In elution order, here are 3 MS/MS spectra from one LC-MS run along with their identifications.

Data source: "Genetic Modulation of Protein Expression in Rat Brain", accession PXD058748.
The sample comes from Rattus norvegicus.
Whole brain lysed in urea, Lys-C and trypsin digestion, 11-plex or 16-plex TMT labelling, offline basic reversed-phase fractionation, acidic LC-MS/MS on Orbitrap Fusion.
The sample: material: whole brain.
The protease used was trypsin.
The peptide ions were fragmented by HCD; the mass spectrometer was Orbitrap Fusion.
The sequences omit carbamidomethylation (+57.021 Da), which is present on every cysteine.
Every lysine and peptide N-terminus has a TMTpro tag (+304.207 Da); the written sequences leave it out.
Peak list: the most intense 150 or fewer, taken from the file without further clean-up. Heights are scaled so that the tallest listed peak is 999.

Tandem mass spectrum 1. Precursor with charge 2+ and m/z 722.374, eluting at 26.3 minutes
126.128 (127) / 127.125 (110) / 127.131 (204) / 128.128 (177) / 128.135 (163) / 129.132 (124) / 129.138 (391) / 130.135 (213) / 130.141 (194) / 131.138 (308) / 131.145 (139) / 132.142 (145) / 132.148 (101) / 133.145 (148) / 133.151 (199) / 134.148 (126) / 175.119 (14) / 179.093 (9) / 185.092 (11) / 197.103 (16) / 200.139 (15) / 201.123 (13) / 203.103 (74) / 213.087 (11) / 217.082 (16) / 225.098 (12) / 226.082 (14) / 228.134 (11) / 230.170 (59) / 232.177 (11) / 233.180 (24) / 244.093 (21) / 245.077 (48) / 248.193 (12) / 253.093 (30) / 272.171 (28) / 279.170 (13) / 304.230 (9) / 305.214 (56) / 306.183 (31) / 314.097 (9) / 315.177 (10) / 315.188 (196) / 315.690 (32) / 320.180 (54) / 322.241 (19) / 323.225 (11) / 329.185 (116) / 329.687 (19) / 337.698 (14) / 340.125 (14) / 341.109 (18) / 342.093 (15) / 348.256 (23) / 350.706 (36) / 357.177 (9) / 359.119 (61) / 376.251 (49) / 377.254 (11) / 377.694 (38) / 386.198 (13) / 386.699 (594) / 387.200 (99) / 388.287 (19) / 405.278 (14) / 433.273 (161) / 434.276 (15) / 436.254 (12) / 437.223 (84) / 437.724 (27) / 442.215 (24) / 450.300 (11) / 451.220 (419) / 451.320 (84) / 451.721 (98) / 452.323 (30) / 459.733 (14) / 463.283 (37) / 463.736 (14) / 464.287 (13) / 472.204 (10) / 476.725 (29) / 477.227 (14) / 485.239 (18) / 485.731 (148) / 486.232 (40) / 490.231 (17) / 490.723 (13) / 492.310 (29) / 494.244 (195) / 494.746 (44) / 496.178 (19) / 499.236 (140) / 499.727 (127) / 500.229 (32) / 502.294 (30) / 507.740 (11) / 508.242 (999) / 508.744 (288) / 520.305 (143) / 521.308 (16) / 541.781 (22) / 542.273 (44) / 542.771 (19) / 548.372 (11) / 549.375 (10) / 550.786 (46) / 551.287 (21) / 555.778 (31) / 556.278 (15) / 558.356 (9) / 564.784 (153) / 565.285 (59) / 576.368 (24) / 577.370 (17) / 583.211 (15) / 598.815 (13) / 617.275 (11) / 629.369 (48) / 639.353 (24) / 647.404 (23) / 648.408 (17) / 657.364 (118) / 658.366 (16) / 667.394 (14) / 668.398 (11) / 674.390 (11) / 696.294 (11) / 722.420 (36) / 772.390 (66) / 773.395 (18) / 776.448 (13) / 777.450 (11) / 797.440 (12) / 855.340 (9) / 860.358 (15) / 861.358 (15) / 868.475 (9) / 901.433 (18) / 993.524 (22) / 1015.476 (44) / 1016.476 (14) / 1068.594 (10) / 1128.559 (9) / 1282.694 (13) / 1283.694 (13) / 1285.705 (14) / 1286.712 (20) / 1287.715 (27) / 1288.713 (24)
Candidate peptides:
* QSHDENLISP (confidence 99%)
Fragment assignments: 126.128 -> reporter ion; 127.125 -> reporter ion; 127.131 -> reporter ion; 128.128 -> reporter ion; 128.135 -> reporter ion; 129.132 -> reporter ion; 129.138 -> reporter ion; 130.135 -> reporter ion; 130.141 -> reporter ion; 131.138 -> reporter ion; 131.145 -> reporter ion; 132.142 -> reporter ion; 132.148 -> reporter ion; 133.145 -> reporter ion; 133.151 -> reporter ion; 134.148 -> reporter ion; 185.092 -> y_2-18; 197.103 -> int(SH-28); 200.139 -> int(NL-28); 201.123 -> int(IS); 203.103 -> y_2; 217.082 -> int(DE-28); 225.098 -> int(SH); 226.082 -> int(EN-18); 228.134 -> int(NL); 244.093 -> int(EN); 245.077 -> int(DE); 253.093 -> int(HD); 305.214 -> tag ion; 340.125 -> int(SHD); 341.109 -> int(DEN-18); 357.177 -> int(ENL); 359.119 -> int(DEN); 405.278 -> a_1; 433.273 -> b_1; 434.276 -> b_1 isotope; 442.215 -> b_5-18(2+); 451.220 -> b_5(2+); 451.721 -> b_5(2+) isotope; 472.204 -> int(DENL); 492.310 -> a_2; 496.178 -> int(HDEN); 499.236 -> b_6-18(2+); 499.727 -> b_6-17(2+); 500.229 -> b_6-17(2+) isotope; 502.294 -> b_2-18; 508.242 -> b_6(2+); 508.744 -> b_6(2+) isotope; 520.305 -> b_2; 521.308 -> b_2 isotope; 555.778 -> b_7-18(2+); 556.278 -> b_7-18(2+) isotope; 564.784 -> b_7(2+); 565.285 -> b_7(2+) isotope; 629.369 -> a_3; 639.353 -> b_3-18; 657.364 -> b_3; 658.366 -> b_3 isotope; 772.390 -> b_4; 773.395 -> b_4 isotope; 901.433 -> b_5; 1015.476 -> b_6; 1016.476 -> b_6 isotope; 1128.559 -> b_7

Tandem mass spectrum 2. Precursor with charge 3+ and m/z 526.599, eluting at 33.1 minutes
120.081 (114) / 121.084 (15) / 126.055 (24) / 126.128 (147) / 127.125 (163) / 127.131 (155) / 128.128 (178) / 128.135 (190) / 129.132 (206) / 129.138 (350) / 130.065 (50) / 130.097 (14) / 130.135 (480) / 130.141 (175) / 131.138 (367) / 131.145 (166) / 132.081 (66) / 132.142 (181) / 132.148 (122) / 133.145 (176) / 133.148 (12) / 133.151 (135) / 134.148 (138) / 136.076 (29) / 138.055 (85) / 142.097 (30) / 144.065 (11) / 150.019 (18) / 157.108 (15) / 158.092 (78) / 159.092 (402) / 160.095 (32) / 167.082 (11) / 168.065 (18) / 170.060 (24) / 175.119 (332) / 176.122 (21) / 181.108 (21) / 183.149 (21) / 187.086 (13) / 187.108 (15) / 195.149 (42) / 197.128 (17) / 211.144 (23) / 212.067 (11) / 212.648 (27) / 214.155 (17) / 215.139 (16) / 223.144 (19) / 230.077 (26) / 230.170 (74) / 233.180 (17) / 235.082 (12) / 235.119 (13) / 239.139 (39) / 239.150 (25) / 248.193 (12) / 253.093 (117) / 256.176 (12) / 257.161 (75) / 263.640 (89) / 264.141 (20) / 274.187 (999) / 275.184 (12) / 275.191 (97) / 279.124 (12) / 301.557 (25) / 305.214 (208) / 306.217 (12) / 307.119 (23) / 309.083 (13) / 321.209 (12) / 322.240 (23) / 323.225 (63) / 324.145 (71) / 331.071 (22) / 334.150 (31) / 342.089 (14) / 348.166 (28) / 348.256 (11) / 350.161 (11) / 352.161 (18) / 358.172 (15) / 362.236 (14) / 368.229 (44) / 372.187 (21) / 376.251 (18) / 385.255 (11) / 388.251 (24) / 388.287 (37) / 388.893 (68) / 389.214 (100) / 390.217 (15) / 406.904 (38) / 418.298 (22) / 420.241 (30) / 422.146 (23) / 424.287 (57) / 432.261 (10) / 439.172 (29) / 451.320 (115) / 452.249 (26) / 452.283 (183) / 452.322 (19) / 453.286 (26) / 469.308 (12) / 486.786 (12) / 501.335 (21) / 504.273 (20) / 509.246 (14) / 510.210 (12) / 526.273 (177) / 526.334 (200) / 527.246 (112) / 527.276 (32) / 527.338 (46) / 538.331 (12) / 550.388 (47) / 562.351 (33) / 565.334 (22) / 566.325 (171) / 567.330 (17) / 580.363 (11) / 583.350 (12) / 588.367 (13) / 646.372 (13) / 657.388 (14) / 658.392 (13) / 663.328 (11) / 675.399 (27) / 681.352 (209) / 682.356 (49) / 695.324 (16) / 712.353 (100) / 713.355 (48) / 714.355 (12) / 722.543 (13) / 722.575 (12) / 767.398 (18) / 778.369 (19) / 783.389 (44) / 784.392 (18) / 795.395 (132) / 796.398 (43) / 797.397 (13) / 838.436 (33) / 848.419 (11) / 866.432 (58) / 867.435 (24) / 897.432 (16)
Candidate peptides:
* FNDNAWHDVR (confidence 99%)
Fragment assignments: 120.081 -> immonium F; 121.084 -> immonium F isotope; 126.128 -> reporter ion; 127.125 -> reporter ion; 127.131 -> reporter ion; 128.128 -> reporter ion; 128.135 -> reporter ion; 129.132 -> reporter ion; 129.138 -> reporter ion; 130.135 -> reporter ion; 130.141 -> reporter ion; 131.138 -> reporter ion; 131.145 -> reporter ion; 132.142 -> reporter ion; 132.148 -> reporter ion; 133.145 -> reporter ion; 133.148 -> reporter ion; 133.151 -> reporter ion; 134.148 -> reporter ion; 157.108 -> y_1-18; 158.092 -> y_1-17; 159.092 -> immonium W; 160.095 -> immonium W isotope; 175.119 -> y_1; 176.122 -> y_1 isotope; 230.077 -> int(ND); 253.093 -> int(HD); 256.176 -> y_2-18; 257.161 -> y_2-17; 263.640 -> y_4(2+); 264.141 -> y_4(2+) isotope; 274.187 -> y_2; 275.191 -> y_2 isotope; 305.214 -> tag ion; 306.217 -> tag ion isotope; 324.145 -> int(WH); 348.166 -> y_5-17(2+); 352.161 -> int(HDV); 372.187 -> y_3-17; 389.214 -> y_3; 390.217 -> y_3 isotope; 424.287 -> a_1; 439.172 -> int(WHD); 452.283 -> b_1; 453.286 -> b_1 isotope; 509.246 -> y_4-17; 510.210 -> int(AWHD); 538.331 -> a_2; 566.325 -> b_2; 567.330 -> b_2 isotope; 681.352 -> b_3; 682.356 -> b_3 isotope; 695.324 -> y_5-17; 712.353 -> y_5; 713.355 -> y_5 isotope; 714.355 -> y_5 2nd isotope; 767.398 -> a_4; 778.369 -> b_4-17; 783.389 -> y_6; 784.392 -> y_6 isotope; 795.395 -> b_4; 796.398 -> b_4 isotope; 797.397 -> b_4 2nd isotope; 838.436 -> a_5; 848.419 -> b_5-18; 866.432 -> b_5; 867.435 -> b_5 isotope; 897.432 -> y_7

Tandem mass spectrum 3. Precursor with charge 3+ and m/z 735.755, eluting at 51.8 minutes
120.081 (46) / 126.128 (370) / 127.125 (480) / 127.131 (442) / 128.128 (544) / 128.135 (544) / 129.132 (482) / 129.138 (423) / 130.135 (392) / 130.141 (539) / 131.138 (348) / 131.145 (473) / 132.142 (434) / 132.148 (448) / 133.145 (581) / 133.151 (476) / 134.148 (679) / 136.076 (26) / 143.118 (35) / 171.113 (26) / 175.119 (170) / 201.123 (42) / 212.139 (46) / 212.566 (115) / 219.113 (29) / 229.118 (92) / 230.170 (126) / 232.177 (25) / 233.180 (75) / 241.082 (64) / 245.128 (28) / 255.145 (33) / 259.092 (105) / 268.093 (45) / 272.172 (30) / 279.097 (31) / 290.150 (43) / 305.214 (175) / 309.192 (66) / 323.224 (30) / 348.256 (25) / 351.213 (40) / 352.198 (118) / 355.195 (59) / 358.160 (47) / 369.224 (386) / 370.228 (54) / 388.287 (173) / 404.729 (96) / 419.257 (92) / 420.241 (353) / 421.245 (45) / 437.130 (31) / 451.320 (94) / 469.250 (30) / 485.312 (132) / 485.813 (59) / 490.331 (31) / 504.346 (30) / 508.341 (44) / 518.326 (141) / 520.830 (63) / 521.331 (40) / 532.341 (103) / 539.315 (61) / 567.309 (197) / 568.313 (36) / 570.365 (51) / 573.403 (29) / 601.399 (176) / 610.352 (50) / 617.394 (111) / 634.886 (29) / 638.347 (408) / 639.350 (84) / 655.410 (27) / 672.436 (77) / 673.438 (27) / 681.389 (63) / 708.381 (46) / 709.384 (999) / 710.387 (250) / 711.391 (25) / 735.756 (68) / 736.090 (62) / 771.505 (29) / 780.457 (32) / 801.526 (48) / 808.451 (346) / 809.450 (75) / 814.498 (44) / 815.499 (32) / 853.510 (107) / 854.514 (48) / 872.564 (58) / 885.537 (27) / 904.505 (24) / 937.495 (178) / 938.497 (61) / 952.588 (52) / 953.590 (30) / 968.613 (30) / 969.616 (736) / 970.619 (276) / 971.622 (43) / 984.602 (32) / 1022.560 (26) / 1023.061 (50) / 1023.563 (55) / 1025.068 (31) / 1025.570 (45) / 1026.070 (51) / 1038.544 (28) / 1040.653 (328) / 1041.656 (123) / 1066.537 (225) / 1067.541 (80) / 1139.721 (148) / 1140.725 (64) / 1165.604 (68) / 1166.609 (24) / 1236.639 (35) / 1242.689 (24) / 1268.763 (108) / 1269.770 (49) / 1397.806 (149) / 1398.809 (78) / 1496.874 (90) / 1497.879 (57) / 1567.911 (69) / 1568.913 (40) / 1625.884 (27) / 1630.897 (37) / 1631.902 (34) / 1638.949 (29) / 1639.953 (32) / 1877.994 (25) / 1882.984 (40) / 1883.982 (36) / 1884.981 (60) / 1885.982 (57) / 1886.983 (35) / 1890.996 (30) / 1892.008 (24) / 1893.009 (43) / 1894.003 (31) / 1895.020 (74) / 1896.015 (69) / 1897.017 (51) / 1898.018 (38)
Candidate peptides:
* DFAAVEEVAPAKPPR (confidence 99%)
Fragment assignments: 120.081 -> immonium F; 126.128 -> reporter ion; 127.125 -> reporter ion; 127.131 -> reporter ion; 128.128 -> reporter ion; 128.135 -> reporter ion; 129.132 -> reporter ion; 129.138 -> reporter ion; 130.135 -> reporter ion; 130.141 -> reporter ion; 131.138 -> reporter ion; 131.145 -> reporter ion; 132.142 -> reporter ion; 132.148 -> reporter ion; 133.145 -> reporter ion; 133.151 -> reporter ion; 134.148 -> reporter ion; 143.118 -> int(AV-28); 171.113 -> int(AV); 175.119 -> y_1; 201.123 -> int(VE-28); 219.113 -> int(FA); 229.118 -> int(VE); 241.082 -> int(EE-18); 255.145 -> y_2-17; 259.092 -> int(EE); 272.172 -> y_2; 290.150 -> int(FAA); 305.214 -> tag ion; 351.213 -> y_3-18; 352.198 -> y_3-17; 358.160 -> int(VEE); 369.224 -> y_3; 370.228 -> y_3 isotope; 420.241 -> b_1; 421.245 -> b_1 isotope; 485.312 -> y_6(2+); 485.813 -> y_6(2+) isotope; 504.346 -> int(AK); 520.830 -> y_7(2+); 521.331 -> y_7(2+) isotope; 539.315 -> a_2; 567.309 -> b_2; 568.313 -> b_2 isotope; 570.365 -> y_8(2+); 601.399 -> int(PAK); 610.352 -> a_3; 634.886 -> y_9(2+); 638.347 -> b_3; 639.350 -> b_3 isotope; 672.436 -> int(APAK); 673.438 -> int(APAK) isotope; 681.389 -> a_4; 709.384 -> b_4; 710.387 -> b_4 isotope; 711.391 -> b_4 2nd isotope; 735.756 -> precursor(3+); 736.090 -> precursor(3+) isotope; 780.457 -> a_5; 801.526 -> y_4; 808.451 -> b_5; 809.450 -> b_5 isotope; 872.564 -> y_5; 937.495 -> b_6; 938.497 -> b_6 isotope; 952.588 -> y_6-17; 953.590 -> y_6-17 isotope; 969.616 -> y_6; 970.619 -> y_6 isotope; 971.622 -> y_6 2nd isotope; 1038.544 -> a_7; 1040.653 -> y_7; 1041.656 -> y_7 isotope; 1066.537 -> b_7; 1067.541 -> b_7 isotope; 1139.721 -> y_8; 1140.725 -> y_8 isotope; 1165.604 -> b_8; 1166.609 -> b_8 isotope; 1236.639 -> b_9; 1268.763 -> y_9; 1269.770 -> y_9 isotope; 1397.806 -> y_10; 1398.809 -> y_10 isotope; 1496.874 -> y_11; 1497.879 -> y_11 isotope; 1567.911 -> y_12; 1568.913 -> y_12 isotope; 1638.949 -> y_13; 1639.953 -> y_13 isotope